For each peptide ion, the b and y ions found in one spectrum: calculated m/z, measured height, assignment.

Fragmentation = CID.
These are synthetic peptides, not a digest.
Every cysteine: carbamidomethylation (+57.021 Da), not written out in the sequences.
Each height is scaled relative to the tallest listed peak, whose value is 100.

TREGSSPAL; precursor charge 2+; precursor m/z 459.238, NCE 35
132.102	4 <y1>
203.139	3 <y2>
222.614	1 <b4++>
258.156	10 <b2>
266.130	1 <b5++>
300.192	82 <y3>
358.172	28 <b7++>
387.199	17 <b3>
387.224	17 <y4>
393.691	86 <b8++>
444.220	5 <b4>
474.256	1 <y5>
531.252	19 <b5>
531.277	19 <y6>
618.284	100 <b6>
660.320	14 <y7>
715.337	1 <b7>
786.374	72 <b8>
816.421	1 <y8>

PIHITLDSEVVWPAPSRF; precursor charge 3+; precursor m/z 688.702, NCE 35
205.113	1 <y3++>
211.144	1 <b2>
231.147	1 <b4++>
253.640	1 <y4++>
289.158	1 <y5++>
322.187	1 <y2>
337.685	14 <y6++>
348.203	1 <b3>
395.727	1 <b7++>
409.219	1 <y3>
430.724	22 <y7++>
439.243	1 <b8++>
461.287	2 <b4>
480.259	2 <y8++>
503.764	4 <b9++>
506.272	14 <y4>
553.298	22 <b10++>
562.335	2 <b5>
577.309	8 <y5>
594.314	5 <y10++>
602.832	35 <b11++>
637.830	5 <y11++>
674.362	100 <y6>
675.419	44 <b6>
695.344	1 <y12++>
744.398	6 <b13++>
751.886	1 <y13++>
779.917	9 <b14++>
790.446	4 <b7>
802.409	2 <y14++>
828.443	1 <b15++>
858.951	1 <y15++>
860.441	22 <y7>
871.959	1 <b16++>
877.478	2 <b8>
927.481	1 <y16++>
950.010	2 <b17++>
959.510	5 <y8>
984.023	1 <y17++>
1006.520	4 <b9>
1058.578	1 <y9>
1105.589	9 <b10>
1187.621	1 <y10>
1204.657	20 <b11>
1390.737	5 <b12>

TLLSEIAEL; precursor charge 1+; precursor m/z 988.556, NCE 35
328.223	1 <b3>
332.182	1 <y3>
415.255	2 <b4>
445.266	2 <y4>
544.298	11 <b5>
574.308	2 <y5>
657.382	32 <b6>
661.340	6 <y6>
728.419	35 <b7>
774.424	7 <y7>
857.461	100 <b8>

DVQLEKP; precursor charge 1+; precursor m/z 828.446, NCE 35
244.166	2 <y2>
343.161	38 <b3>
373.208	4 <y3>
456.245	42 <b4>
486.292	5 <y4>
585.288	100 <b5>
614.351	4 <y5>
713.383	34 <b6>
713.419	34 <y6>

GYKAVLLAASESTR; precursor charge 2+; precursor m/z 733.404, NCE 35
221.092	1 <b2>
276.167	2 <y2>
349.187	4 <b3>
361.177	1 <y7++>
363.199	10 <y3>
373.234	1 <b7++>
420.224	21 <b4>
444.271	1 <b9++>
474.261	3 <y9++>
492.241	17 <y4>
519.293	42 <b5>
523.796	1 <y10++>
552.308	1 <b11++>
559.314	1 <y11++>
579.273	48 <y5>
595.824	1 <b12++>
623.362	34 <y12++>
632.377	47 <b6>
646.348	3 <b13++>
650.310	77 <y6>
704.893	2 <y13++>
721.348	83 <y7>
745.461	44 <b7>
816.498	52 <b8>
834.432	86 <y8>
887.535	35 <b9>
947.516	100 <y9>
974.567	13 <b10>
1046.584	53 <y10>
1103.609	7 <b11>
1117.621	49 <y11>
1190.642	4 <b12>
1245.716	2 <y12>
1291.689	2 <b13>

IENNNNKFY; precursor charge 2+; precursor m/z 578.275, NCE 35
182.081	31 <y1>
243.134	36 <b2>
286.147	1 <y4++>
329.150	59 <y2>
343.169	1 <y5++>
357.177	8 <b3>
400.190	1 <y6++>
414.204	6 <b7++>
457.212	31 <y7++>
457.245	31 <y3>
487.738	94 <b8++>
521.733	6 <y8++>
571.287	3 <y4>
585.263	8 <b5>
685.330	11 <y5>
699.306	10 <b6>
799.373	13 <y6>
827.401	74 <b7>
913.416	76 <y7>
974.469	100 <b8>
1042.459	9 <y8>

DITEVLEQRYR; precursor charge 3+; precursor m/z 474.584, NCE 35
175.119	1 <y1>
229.118	7 <b2>
247.645	1 <y3++>
311.675	4 <y4++>
330.166	1 <b3>
338.182	1 <y2>
376.196	3 <y5++>
432.738	4 <y6++>
459.209	1 <b4>
482.272	3 <y7++>
494.283	1 <y3>
546.793	5 <y8++>
558.277	1 <b5>
597.317	100 <y9++>
622.342	1 <y4>
624.317	1 <b10++>
671.361	1 <b6>
751.385	1 <y5>
800.404	1 <b7>
864.469	1 <y6>
928.462	1 <b8>
1092.580	1 <y8>

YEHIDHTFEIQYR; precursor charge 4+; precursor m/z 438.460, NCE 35
169.595	1 <y2++>
175.119	2 <y1>
215.590	1 <b3++>
233.624	5 <y3++>
272.132	1 <b4++>
290.166	4 <y4++>
293.113	1 <b2>
299.468	1 <b7+++>
338.182	37 <y2>
348.491	4 <b8+++>
354.687	1 <y5++>
365.186	1 <y8+++>
391.505	13 <b9+++>
398.175	1 <b6++>
403.528	1 <y9+++>
428.222	1 <y6++>
429.200	5 <b10+++>
430.172	36 <b3>
441.223	1 <y10+++>
448.698	2 <b7++>
466.241	40 <y3>
471.886	25 <b11+++>
478.745	1 <y7++>
486.909	1 <y11+++>
522.233	4 <b8++>
526.240	1 <b12+++>
529.923	2 <y12+++>
547.275	1 <y8++>
579.325	4 <y4>
586.754	100 <b9++>
604.788	1 <y9++>
643.296	41 <b10++>
658.283	1 <b5>
661.330	3 <y10++>
707.325	2 <b11++>
708.367	2 <y5>
794.381	1 <y12++>
795.342	1 <b6>
855.436	1 <y6>
896.390	1 <b7>
956.484	1 <y7>
1043.458	1 <b8>
1172.501	1 <b9>

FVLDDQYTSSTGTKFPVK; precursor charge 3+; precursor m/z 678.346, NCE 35
246.181	1 <y2>
247.144	5 <b2>
343.234	1 <y3>
360.226	1 <y6++>
360.228	1 <b3>
388.737	1 <y7++>
439.261	1 <y8++>
475.255	1 <b4>
482.777	1 <y9++>
490.302	1 <y4>
526.293	1 <y10++>
576.817	1 <y11++>
590.282	1 <b5>
618.397	1 <y5>
658.348	2 <y12++>
718.341	1 <b6>
719.445	1 <y6>
722.378	2 <y13++>
772.367	1 <b14++>
776.466	1 <y7>
779.891	5 <y14++>
837.404	17 <y15++>
845.902	1 <b15++>
877.514	1 <y8>
881.404	1 <b7>
893.947	100 <y16++>
894.428	100 <b16++>
943.481	3 <y17++>
943.962	3 <b17++>
964.546	1 <y9>
982.452	1 <b8>
1051.578	1 <y10>
1069.484	1 <b9>
1152.626	1 <y11>
1156.516	1 <b10>
1314.585	1 <b12>
1315.689	1 <y12>
1415.633	1 <b13>
1543.728	1 <b14>